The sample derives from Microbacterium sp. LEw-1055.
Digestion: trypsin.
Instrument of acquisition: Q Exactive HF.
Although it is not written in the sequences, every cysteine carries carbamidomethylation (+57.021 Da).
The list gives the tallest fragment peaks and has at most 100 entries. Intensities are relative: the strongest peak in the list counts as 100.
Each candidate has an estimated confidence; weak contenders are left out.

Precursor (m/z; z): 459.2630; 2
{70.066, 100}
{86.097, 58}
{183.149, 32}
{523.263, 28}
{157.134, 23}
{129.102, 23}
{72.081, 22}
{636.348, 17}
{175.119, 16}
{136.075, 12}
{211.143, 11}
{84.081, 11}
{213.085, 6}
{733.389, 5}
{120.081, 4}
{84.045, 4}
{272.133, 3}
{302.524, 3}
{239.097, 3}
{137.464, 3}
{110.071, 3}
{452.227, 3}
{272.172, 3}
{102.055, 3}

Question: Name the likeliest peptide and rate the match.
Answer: ALPLAYNR [confident]

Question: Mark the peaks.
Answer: 70.066 imm(P), 86.097 imm(L/I), 136.075 imm(Y), 157.134 a2, 175.119 y1, 183.149 internal LP-CO, 211.143 internal LP, 272.133 y2-NH3, 452.227 y3, 523.263 y4, 636.348 y5

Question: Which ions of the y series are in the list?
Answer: y1, y3, y4 and y5.

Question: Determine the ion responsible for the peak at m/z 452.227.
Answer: m/z 452.227 is labelled y3, which refers to the last 3 residues (YNR), charge 1+.